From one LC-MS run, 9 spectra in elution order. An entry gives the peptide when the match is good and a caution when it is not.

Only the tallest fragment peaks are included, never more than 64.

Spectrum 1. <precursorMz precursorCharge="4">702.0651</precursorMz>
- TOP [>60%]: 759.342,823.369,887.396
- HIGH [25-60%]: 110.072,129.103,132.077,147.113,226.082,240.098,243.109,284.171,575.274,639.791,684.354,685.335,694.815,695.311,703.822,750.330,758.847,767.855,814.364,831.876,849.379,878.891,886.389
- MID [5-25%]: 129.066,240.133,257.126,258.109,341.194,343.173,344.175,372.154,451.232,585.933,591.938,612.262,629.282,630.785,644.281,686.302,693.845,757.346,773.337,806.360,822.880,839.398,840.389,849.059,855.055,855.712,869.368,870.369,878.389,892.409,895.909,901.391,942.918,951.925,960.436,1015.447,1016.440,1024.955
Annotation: immonium H = 110.072 | y1-18 = 129.103 | y1 = 147.113 | b2-17 = 226.082 | internal QE-18 = 240.098 | b2 = 243.109 | internal QQ = 257.126 | internal QE = 258.109 | y2 = 341.194 | b3 = 372.154 | y9^2 = 575.274 | b5-17 = 612.262 | b5 = 629.282 | y10-18^2 = 630.785 | y10^2 = 639.791 | y11-18^2 = 694.815 | y11-17^2 = 695.311 | y11^2 = 703.822 | b6 = 757.346 | y12-18^2 = 758.847 | y12-17^2 = 759.342 | y12^2 = 767.855 | y13-18^2 = 822.880 | y13-17^2 = 823.369 | y13^2 = 831.876 | y20^3 = 855.055 | b7-17 = 869.368 | b7-17 isotope = 870.369 | b7 = 886.389 | y14-17^2 = 887.396 | y14^2 = 895.909 | y15-17^2 = 951.925 | y15^2 = 960.436 | b8 = 1015.447 | y16-17^2 = 1016.440 | y16^2 = 1024.955
First choice: NQEKEQEEQQQQEGHNNKEEH(cam)K
Probability: 0.25
Competing matches: NQEKEQEEQQQQEGH(cam)NNKEEHK, 0.25; NQEKEQEEQQQQEGHNNKEE(cam)HK, 0.10; NQEKEQEEQQQQEGHNNKE(cam)EHK, 0.10; something else, 0.30

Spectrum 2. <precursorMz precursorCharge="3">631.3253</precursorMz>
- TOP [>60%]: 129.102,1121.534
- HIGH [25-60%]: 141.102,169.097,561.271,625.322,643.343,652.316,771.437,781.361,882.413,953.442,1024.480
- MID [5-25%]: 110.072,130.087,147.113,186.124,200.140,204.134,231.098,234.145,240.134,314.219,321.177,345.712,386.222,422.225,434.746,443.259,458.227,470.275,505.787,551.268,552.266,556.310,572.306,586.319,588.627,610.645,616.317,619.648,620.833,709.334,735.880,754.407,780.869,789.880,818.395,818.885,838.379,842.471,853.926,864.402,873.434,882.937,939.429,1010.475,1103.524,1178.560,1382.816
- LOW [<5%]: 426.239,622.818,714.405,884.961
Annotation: y1-18 = 129.102 | y1-17 = 130.087 | internal PA-28 = 141.102 | y1 = 147.113 | internal PA = 169.097 | b1 = 186.124 | internal AK = 200.140 | internal TE = 231.098 | y2 = 234.145 | internal PAA = 240.134 | b2 = 314.219 | y3 = 321.177 | b6^2 = 386.222 | y4 = 422.225 | b3-17 = 426.239 | b7^2 = 434.746 | b3 = 443.259 | internal KEEA = 458.227 | b9^2 = 505.787 | y5 = 551.268 | y11-18^2 = 552.266 | b10^2 = 556.310 | y11^2 = 561.271 | b4 = 572.306 | y12-18^2 = 616.317 | b11^2 = 620.833 | y12^2 = 625.322 | b5 = 643.343 | y6 = 652.316 | b13^2 = 735.880 | b6-17 = 754.407 | b6 = 771.437 | y15-18^2 = 780.869 | y7 = 781.361 | y15^2 = 789.880 | y16^2 = 853.926 | y8-18 = 864.402 | b16^2 = 873.434 | y8 = 882.413 | y9 = 953.442 | y10 = 1024.480 | y11-18 = 1103.524 | y11 = 1121.534
First choice: (cam)-KKEEAKPAATETETSSK
Probability: 0.75
Competing matches: something else, 0.25

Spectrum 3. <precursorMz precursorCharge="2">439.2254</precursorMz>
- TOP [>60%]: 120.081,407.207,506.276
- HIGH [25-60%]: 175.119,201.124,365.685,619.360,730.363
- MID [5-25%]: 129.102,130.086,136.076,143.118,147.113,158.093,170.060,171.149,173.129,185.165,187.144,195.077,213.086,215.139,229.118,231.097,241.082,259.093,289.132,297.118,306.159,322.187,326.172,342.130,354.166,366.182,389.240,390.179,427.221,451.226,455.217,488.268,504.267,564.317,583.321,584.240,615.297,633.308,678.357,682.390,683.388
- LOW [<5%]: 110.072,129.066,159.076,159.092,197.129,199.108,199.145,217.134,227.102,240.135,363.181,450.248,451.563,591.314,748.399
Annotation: y1-17 = 158.093 | y1 = 175.119 | a2 = 231.097 | b2-18 = 241.082 | b2 = 259.093 | y2-17 = 289.132 | y2 = 306.159 | b3-18 = 354.166 | y3-17 = 390.179 | y3 = 407.207 | y4-18 = 488.268 | y4 = 506.276 | y5 = 619.360 | y6 = 748.399
First choice: EELVTMR
Probability: 0.99
Monoisotopic mass: 876.4375 Da; Matched intensity: 39%

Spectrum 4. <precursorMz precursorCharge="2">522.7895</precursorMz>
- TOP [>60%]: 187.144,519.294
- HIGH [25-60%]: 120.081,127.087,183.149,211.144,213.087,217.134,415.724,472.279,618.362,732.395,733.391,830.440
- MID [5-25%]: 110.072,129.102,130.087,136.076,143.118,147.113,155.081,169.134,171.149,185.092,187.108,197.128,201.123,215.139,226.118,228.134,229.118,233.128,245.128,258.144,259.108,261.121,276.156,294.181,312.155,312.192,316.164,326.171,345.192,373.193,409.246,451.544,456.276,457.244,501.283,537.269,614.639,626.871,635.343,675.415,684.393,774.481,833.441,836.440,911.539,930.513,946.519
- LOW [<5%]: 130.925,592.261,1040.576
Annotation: immonium F = 120.081 | internal PG-28 = 127.087 | y1-18 = 129.102 | y1-17 = 130.087 | y1 = 147.113 | internal PG = 155.081 | internal LP-28 = 183.149 | internal PD-28 = 185.092 | a2 = 187.144 | b2-18 = 197.128 | internal LP = 211.144 | internal PD = 213.087 | b2 = 215.139 | internal PGA = 226.118 | y2 = 294.181 | internal PDV = 312.155 | b3 = 312.192 | internal LPD = 326.171 | y8^2 = 415.724 | y5 = 519.294 | internal PDVPGA = 537.269 | y6 = 618.362 | y7 = 733.391 | y8 = 830.440
First choice: TLPDVPGAFK
Probability: 0.99
Monoisotopic mass: 1043.5651 Da; Matched intensity: 64%

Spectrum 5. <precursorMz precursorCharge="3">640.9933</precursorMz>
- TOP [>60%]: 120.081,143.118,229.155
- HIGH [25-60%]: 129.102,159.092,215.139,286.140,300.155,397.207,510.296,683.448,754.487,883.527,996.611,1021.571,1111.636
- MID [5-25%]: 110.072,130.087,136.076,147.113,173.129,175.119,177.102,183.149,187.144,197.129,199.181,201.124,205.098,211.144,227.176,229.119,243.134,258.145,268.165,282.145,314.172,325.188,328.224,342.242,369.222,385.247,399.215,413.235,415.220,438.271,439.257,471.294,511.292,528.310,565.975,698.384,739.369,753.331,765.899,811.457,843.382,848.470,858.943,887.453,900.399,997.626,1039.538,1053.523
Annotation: immonium H = 110.072 | immonium F = 120.081 | y1-18 = 129.102 | y1-17 = 130.087 | y1 = 147.113 | immonium W = 159.092 | a2 = 177.102 | b2 = 205.098 | internal VPIE = 439.257 | y8^2 = 511.292 | y13^2 = 765.899 | y14^2 = 858.943 | y15^2 = 887.453 | b8 = 900.399 | y8 = 1021.571
First choice: FGWDTHGVPIEH(cam)IIDK
Probability: 0.20
Competing matches: FGWDTHGVPIEHIID(cam)K, 0.10; FGWDTHGVPIE(cam)HIIDK, 0.05; something else, 0.65

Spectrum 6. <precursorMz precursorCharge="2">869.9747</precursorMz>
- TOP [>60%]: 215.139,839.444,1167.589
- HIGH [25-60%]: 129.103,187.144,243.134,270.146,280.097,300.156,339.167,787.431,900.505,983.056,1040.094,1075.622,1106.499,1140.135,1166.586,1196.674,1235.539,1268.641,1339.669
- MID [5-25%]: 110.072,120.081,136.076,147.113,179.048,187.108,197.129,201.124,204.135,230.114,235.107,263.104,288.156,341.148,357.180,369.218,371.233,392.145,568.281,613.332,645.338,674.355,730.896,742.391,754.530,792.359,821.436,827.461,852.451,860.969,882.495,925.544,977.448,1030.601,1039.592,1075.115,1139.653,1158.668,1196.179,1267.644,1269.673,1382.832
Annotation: immonium H = 110.072 | immonium F = 120.081 | a2 = 187.144 | b2-18 = 197.129 | b2 = 215.139 | y5 = 645.338 | b13^2 = 730.896 | y6 = 742.391 | b7 = 787.431 | y7-18 = 821.436 | y7 = 839.444 | precursor-18^2 = 860.969 | b8-18 = 882.495 | b8 = 900.505
First choice: ITLDTDKLPPHTQIF
Probability: 0.85
Competing matches: something else, 0.15
Monoisotopic mass: 1737.9301 Da; Matched intensity: 27%

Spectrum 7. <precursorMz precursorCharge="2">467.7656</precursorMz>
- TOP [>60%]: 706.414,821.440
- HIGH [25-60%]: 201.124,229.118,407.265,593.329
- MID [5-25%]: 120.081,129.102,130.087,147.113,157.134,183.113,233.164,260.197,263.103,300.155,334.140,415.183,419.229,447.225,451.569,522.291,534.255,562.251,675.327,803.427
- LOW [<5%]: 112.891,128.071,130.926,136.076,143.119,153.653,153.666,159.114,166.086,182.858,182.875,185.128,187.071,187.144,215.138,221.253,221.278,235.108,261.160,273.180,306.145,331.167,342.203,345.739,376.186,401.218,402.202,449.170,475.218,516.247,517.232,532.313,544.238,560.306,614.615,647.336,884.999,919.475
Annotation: immonium F = 120.081 | y1-18 = 129.102 | y1-17 = 130.087 | y1 = 147.113 | internal IA-28 = 157.134 | internal IA = 185.128 | internal AD = 187.071 | a2 = 201.124 | b2 = 229.118 | internal FI-28 = 233.164 | internal DF-28 = 235.108 | y2 = 260.197 | internal FI = 261.160 | internal DF = 263.103 | internal DIA = 300.155 | internal ADF = 334.140 | b3 = 342.203 | internal DFI = 376.186 | y3 = 407.265 | internal DIAD = 415.183 | internal IADF = 447.225 | y4 = 522.291 | y5 = 593.329 | y6 = 706.414 | y7-18 = 803.427 | y7 = 821.440
First choice: IDIADFIK
Probability: 0.99
Monoisotopic mass: 933.5171 Da; Matched intensity: 77%

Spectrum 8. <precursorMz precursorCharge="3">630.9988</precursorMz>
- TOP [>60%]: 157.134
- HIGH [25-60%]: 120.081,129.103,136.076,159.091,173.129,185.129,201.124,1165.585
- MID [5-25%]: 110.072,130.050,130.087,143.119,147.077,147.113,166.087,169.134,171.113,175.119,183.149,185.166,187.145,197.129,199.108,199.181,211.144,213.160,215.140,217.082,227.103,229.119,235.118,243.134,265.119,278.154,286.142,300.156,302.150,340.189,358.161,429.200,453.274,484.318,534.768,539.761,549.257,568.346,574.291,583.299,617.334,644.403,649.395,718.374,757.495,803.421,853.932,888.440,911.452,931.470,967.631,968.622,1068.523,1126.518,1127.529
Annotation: immonium H = 110.072 | y1-18 = 129.103 | y1-17 = 130.087 | y1 = 147.113 | a2 = 157.134 | immonium W = 159.091 | b2 = 185.129 | y2 = 278.154 | internal IAD = 300.156 | internal ELP = 340.189 | internal DIE = 358.161 | internal ADIE = 429.200 | internal IELP = 453.274 | y9^2 = 534.768 | internal PHGAW = 549.257 | y10-18^2 = 574.291 | y10^2 = 583.299 | y5 = 617.334 | y15^2 = 853.932 | y8 = 931.470 | y9 = 1068.523 | y10 = 1165.585
First choice: AIADIELPHGAWPELMK
Probability: 0.99
Monoisotopic mass: 1889.9710 Da; Matched intensity: 46%

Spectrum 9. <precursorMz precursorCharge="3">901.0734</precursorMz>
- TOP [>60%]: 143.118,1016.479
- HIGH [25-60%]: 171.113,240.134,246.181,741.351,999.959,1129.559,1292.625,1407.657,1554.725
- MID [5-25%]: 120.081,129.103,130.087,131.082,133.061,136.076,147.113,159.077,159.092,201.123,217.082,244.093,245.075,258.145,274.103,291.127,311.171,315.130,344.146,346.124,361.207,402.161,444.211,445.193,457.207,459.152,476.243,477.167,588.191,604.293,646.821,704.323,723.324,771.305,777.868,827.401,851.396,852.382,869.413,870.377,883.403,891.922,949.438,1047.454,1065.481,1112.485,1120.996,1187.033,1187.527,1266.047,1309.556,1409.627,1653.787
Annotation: immonium F = 120.081 | y1-18 = 129.103 | y1-17 = 130.087 | internal SA-28 = 131.082 | immonium Y = 136.076 | a2 = 143.118 | y1 = 147.113 | internal SA = 159.077 | b2 = 171.113 | internal IS = 201.123 | internal TD = 217.082 | b3-18 = 240.134 | internal DQ = 244.093 | internal DE = 245.075 | y2 = 246.181 | b3 = 258.145 | internal SAD = 274.103 | b4-18 = 311.171 | internal ADQ = 315.130 | internal DEV = 344.146 | internal TDE = 346.124 | y3 = 361.207 | internal SADQ = 402.161 | b5 = 444.211 | internal TDEV = 445.193 | y4 = 476.243 | internal MTDE = 477.167 | y5 = 604.293 | y10^2 = 646.821 | y11^2 = 704.323 | y6 = 741.351 | y12^2 = 777.868 | y13^2 = 827.401 | y7-18 = 851.396 | y7-17 = 852.382 | y7 = 869.413 | y14-17^2 = 883.403 | y14^2 = 891.922 | y15^2 = 949.438 | y16^2 = 999.959 | y8 = 1016.479 | y17^2 = 1065.481 | y18-17^2 = 1120.996 | y9 = 1129.559 | y19^2 = 1187.033 | y19^2 isotope = 1187.527 | y21^2 = 1266.047 | y10 = 1292.625 | y11 = 1407.657 | y12 = 1554.725 | y13 = 1653.787
First choice: GISADQMTDEVFDYIFQHQDDVK
Probability: 0.99
Monoisotopic mass: 2700.2014 Da; Matched intensity: 91%

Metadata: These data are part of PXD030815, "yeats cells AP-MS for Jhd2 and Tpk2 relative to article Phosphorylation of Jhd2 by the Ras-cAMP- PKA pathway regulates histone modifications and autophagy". Derived from Saccharomyces cerevisiae. Sample conditions: material: affinity-purified protein complexes from cell lysate; medium: YPD rich medium; time: grown to OD600 1.0; extract: anti-FLAG or IgG bead affinity purification, on-bead trypsin digest. Enzyme: trypsin. Spectra from Q Exactive HF, fragmentation method HCD.